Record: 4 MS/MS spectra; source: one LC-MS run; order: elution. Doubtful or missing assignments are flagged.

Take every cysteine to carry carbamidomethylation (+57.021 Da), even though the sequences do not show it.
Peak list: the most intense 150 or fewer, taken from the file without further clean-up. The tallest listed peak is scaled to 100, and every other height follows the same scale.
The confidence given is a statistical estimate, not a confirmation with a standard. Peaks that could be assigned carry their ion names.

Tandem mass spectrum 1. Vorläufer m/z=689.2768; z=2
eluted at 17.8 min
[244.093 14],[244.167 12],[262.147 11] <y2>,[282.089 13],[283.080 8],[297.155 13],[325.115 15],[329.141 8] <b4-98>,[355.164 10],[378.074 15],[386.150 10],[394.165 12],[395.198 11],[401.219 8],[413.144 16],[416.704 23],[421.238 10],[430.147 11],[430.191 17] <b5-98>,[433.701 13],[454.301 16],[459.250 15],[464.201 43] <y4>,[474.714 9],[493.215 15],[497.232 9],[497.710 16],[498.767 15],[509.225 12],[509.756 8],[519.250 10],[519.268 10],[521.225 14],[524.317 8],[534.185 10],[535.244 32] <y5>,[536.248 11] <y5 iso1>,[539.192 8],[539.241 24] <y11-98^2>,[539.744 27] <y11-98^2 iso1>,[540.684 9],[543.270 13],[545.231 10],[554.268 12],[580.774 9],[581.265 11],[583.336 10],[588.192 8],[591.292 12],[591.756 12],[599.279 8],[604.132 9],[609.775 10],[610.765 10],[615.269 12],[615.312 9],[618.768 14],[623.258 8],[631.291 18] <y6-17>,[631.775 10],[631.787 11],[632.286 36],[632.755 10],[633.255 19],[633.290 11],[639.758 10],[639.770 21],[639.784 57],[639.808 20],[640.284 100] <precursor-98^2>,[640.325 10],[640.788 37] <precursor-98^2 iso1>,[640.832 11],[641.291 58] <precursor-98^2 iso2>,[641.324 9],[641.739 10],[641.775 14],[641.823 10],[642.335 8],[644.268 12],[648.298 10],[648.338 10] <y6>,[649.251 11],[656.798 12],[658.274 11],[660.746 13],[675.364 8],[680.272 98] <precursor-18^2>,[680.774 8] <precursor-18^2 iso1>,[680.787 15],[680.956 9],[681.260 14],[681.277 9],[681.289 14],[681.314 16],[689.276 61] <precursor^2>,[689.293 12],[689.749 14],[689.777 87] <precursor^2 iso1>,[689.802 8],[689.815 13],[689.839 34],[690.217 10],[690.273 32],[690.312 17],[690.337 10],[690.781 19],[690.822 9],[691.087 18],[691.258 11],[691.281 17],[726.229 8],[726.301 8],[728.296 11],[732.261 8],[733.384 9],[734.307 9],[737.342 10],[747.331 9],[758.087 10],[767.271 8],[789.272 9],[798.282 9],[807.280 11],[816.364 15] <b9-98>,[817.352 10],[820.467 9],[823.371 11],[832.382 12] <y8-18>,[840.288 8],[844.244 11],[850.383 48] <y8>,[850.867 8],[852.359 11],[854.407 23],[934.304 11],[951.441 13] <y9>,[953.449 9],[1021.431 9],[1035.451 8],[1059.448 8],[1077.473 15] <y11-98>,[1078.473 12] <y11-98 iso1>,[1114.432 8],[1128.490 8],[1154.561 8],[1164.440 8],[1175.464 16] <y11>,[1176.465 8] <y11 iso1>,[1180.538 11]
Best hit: TTGS[+79.9663]TDSLASDSR
Confidence in the match: very likely
Alternative assignments: none
Modified residues: phosphorylation on S4; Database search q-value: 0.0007; Protein match: Inactive tyrosine-protein kinase PRAG1 (PRAG1, Q86YV5); Residues: 756-768; Observed mass: 1376.539 Da; Order not shown by the fragments: G3-S4, D6-S7, S10-D11, S12-R13

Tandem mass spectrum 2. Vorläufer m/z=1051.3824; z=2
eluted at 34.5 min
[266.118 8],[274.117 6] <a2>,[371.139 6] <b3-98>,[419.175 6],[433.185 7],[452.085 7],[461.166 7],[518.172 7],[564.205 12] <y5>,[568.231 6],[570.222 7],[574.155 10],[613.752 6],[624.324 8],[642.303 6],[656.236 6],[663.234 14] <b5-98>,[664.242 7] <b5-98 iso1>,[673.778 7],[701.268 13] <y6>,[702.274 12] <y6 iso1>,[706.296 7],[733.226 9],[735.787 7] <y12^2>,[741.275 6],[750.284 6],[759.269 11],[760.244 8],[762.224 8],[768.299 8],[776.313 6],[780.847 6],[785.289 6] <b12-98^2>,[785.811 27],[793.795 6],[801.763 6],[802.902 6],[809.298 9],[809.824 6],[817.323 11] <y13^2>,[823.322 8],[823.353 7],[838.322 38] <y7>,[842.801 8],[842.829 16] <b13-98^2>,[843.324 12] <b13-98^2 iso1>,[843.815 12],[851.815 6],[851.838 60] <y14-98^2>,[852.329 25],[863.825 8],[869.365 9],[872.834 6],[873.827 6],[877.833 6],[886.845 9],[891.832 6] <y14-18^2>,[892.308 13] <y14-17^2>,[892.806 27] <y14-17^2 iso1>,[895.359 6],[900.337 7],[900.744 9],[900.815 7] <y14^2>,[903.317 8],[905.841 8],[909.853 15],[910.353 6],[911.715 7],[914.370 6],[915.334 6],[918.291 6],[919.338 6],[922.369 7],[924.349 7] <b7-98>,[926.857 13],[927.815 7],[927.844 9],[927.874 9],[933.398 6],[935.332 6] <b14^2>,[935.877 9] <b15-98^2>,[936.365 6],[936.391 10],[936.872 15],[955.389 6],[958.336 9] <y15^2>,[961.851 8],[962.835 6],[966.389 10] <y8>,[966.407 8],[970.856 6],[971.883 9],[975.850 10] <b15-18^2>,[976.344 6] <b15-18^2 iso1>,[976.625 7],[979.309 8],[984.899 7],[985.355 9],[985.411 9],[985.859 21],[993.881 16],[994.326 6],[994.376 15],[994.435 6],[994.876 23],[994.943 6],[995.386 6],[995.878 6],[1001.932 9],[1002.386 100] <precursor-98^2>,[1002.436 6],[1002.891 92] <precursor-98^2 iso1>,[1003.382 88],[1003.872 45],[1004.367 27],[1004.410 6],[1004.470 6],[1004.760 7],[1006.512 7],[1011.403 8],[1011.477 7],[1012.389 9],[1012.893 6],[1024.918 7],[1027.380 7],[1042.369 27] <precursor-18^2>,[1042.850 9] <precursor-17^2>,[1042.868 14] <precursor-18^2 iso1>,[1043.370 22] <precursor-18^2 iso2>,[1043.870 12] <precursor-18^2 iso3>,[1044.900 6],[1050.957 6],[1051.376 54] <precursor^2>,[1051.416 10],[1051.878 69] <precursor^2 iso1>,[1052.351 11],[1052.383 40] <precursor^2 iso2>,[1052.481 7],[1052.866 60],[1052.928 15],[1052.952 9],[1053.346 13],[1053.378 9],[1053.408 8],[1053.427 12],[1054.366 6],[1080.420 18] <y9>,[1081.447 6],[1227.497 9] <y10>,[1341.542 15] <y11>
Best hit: WDS[+79.9663]YENFNQHHEDSVD
Confidence in the match: near certain
Alternative assignments: none
Modified residues: phosphorylation on S3; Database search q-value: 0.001; Protein match: Tensin-2 (TNS2, Q63HR2); Residues: 453-468; Observed mass: 2100.750 Da; Order not shown by the fragments: E12-S14, V15-D16

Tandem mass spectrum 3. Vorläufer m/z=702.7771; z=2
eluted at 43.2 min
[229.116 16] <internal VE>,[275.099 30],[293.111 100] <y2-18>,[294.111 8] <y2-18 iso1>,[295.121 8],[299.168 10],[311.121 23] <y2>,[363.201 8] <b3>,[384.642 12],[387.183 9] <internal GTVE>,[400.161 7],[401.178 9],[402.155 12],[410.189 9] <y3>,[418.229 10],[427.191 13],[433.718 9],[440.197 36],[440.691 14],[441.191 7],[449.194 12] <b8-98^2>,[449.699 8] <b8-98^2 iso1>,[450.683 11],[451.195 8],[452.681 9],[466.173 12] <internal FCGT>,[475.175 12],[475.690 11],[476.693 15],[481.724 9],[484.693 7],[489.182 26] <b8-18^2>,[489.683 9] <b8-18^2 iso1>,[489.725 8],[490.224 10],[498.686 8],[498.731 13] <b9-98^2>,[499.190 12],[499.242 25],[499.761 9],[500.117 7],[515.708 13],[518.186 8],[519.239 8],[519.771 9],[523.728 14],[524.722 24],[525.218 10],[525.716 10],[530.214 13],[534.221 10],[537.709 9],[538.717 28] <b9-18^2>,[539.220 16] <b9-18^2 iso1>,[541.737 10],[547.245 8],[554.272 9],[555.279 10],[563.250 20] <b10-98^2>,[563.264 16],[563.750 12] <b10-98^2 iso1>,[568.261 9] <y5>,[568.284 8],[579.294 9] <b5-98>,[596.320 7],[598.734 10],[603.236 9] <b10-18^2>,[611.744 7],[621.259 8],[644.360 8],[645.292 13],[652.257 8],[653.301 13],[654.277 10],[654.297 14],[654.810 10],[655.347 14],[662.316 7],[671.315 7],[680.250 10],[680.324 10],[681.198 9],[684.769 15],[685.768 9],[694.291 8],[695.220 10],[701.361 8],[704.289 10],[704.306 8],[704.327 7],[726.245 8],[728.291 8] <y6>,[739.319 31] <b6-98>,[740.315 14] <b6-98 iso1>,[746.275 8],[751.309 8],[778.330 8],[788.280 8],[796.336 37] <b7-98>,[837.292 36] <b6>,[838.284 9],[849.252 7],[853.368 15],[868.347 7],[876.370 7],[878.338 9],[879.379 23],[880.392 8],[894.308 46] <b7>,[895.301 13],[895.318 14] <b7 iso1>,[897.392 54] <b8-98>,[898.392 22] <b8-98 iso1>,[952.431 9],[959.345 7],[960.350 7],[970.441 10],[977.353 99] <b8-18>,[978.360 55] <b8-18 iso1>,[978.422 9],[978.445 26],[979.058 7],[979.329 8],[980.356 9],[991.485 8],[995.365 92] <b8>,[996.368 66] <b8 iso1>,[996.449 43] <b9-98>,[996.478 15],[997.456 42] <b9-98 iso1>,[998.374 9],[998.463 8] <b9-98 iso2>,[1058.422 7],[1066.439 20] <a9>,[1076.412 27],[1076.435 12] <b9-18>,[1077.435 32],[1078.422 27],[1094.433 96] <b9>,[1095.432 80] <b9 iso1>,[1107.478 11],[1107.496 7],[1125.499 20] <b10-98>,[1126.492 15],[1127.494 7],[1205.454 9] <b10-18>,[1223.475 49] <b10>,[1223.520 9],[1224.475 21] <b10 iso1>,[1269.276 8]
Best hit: KAYS[+79.9663]FCGTVEY
Confidence in the match: near certain
Alternative assignments: none
Modified residues: phosphorylation on S4; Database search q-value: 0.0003; Observed mass: 1403.540 Da; Order not shown by the fragments: K1-Y3, S4-F5

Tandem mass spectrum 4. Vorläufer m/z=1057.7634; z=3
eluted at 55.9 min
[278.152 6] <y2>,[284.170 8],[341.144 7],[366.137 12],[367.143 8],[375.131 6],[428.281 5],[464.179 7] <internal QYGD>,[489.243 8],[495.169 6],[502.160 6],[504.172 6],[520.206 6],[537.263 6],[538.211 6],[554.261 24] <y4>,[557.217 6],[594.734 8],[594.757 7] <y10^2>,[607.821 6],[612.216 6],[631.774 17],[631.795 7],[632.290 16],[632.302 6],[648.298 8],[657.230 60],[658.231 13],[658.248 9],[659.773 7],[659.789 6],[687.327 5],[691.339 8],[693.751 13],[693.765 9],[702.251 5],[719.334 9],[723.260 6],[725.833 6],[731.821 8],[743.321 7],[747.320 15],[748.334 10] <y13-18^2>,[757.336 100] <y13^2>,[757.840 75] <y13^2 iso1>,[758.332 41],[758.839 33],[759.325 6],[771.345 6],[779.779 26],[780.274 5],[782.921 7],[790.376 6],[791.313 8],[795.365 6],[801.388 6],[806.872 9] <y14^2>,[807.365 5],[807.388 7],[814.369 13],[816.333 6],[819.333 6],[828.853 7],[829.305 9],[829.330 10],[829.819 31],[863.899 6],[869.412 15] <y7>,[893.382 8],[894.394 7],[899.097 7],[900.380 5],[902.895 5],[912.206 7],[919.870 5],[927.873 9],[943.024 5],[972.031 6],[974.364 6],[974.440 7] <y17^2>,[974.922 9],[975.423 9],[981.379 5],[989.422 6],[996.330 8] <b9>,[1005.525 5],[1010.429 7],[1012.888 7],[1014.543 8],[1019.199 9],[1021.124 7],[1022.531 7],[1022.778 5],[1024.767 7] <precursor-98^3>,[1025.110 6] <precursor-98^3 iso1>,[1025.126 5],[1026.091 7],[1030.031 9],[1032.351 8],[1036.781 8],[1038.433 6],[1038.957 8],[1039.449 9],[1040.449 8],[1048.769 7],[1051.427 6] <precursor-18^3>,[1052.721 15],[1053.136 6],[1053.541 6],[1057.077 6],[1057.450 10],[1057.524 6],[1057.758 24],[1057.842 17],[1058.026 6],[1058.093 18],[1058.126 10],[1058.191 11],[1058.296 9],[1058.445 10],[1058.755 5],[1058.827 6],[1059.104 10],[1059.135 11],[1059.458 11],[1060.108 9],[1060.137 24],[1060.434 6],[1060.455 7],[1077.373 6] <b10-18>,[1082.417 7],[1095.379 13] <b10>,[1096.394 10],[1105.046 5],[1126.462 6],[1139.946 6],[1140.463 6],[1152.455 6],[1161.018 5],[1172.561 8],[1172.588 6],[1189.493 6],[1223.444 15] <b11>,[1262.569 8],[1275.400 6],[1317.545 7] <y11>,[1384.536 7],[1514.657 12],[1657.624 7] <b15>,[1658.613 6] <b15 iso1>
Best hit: S[+79.9663]PVDESGDEVQYGDVPVEN[+0.9840]GM[+15.9949]APFFEMK selected as M+1
Confidence in the match: likely
Alternative assignments: none
Observed mass: 3170.268 Da (M+1 peak)

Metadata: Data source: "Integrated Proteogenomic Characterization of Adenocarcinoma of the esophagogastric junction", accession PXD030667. Sample from Homo sapiens. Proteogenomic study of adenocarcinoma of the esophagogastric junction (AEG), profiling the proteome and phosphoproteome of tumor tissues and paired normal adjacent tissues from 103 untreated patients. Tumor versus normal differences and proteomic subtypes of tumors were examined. The peptides come from proteins digested with trypsin. Mass spectrometer: autoflex.